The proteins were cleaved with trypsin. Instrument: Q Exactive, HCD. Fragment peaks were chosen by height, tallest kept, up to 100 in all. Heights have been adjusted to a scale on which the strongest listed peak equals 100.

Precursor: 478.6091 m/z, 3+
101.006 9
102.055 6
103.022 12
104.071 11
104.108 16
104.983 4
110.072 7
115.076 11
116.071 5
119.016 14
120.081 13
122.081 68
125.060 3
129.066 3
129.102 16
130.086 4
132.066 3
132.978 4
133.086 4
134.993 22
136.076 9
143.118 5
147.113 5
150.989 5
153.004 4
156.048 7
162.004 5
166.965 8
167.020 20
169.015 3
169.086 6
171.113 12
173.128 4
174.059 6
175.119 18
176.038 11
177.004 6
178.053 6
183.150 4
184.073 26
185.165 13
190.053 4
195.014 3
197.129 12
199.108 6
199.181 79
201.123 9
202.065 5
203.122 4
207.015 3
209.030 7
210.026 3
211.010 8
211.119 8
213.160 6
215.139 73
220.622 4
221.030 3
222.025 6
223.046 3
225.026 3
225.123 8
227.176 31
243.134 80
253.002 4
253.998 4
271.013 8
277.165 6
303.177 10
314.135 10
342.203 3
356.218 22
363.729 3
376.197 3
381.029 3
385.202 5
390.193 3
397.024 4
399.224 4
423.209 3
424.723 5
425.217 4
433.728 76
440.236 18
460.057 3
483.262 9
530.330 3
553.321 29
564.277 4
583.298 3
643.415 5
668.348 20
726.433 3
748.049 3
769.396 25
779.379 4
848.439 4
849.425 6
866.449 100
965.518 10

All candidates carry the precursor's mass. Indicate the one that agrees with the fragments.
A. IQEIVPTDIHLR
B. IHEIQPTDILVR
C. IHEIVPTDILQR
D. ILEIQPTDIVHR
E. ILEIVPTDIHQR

Best fit: E
Per candidate, the matched b and y ions number 1 for A, 1 for B, 2 for C, 5 for D and 15 for E.

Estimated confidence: 99%
Peak annotations:
y1: 175.119
y2: 303.177
y3: 440.236
y3++: 220.622
y4: 553.321
y4++: 277.165
y5: 668.348
y6: 769.396
y6++: 385.202
y7: 866.449
y7++: 433.728
y8: 965.518
y8++: 483.262
b2: 227.176
b3: 356.218
y3-NH3: 423.209
y6-H2O++: 376.197
y7-H2O: 848.439
y7-NH3: 849.425
y7-H2O++: 424.723
y7-NH3++: 425.217
a2: 199.181
PT-CO internal: 171.113
IV-CO internal: 185.165
VP internal: 197.129
PT internal: 199.108
IV internal: 213.160
LE-CO internal: 215.139
LE-H2O internal: 225.123
LE internal: 243.134
PTD internal: 314.135
EIV internal: 342.203
PTDIH internal: 564.277
E immonium: 102.055
H immonium: 110.072